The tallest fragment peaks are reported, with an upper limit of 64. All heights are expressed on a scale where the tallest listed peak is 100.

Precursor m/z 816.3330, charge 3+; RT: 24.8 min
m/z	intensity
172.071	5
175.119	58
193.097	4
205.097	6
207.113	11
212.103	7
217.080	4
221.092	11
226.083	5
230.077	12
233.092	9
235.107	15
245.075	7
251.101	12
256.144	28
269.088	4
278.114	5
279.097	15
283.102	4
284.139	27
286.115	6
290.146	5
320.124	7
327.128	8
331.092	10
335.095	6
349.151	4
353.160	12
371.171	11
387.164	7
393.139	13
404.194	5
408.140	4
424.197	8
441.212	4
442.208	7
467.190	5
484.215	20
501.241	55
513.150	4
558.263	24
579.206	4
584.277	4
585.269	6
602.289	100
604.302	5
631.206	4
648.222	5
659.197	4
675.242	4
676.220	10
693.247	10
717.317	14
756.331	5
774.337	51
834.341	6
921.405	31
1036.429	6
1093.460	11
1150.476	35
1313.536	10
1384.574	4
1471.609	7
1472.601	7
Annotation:
y1 +R	175.119
y2 +D	290.146
y4 +PN	501.241
y5 +T	602.289
y6 +D	717.317
y7 +G	774.337
y8 +F	921.405
y9 +D	1036.429
y10 +G	1093.460
y11 +G	1150.476
y12 +Y	1313.536
y13 +A	1384.574
y14 +S	1471.609
b2 +YD	279.097
b3 +E	408.140
b5 +NG	579.206
b6 +N	693.247
y3-NH3	387.164
y4-NH3	484.215
y5-H2O	584.277
y7-H2O	756.331
b6-H2O	675.242
b6-NH3	676.220
a2	251.101
NG internal	172.071
YG-CO internal	193.097
FG internal	205.097
AY-CO internal	207.113
NP internal	212.103
DT internal	217.080
YG internal	221.092
ND internal	230.077
AY internal	235.107
DE internal	245.075
PW-CO internal	256.144
YGG internal	278.114
PW internal	284.139
NGN internal	286.115
GDF internal	320.124
PND internal	327.128
AYGG internal	349.151
PWS-H2O internal	353.160
PWS internal	371.171
YGGD internal	393.139
PWSA internal	442.208
y14 M+1	1472.601
Match: YDENGNPWSAYGGDFGDTPNDR
Reliability: near certain
Close rivals: none in contention
Chemical formula: C105H139N29O40
Theoretical neutral mass: 2445.9734 Da
Precursor error: +1.5 ppm
Bonds covered: 17 of 21
Measured neutral mass: 2445.977 Da
Residues whose order the peaks leave open: Y1-D2, N4-G5, P7-W8, P19-N20

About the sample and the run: Peptides were produced with trypsin as the protease. Spectra were acquired by HCD fragmentation.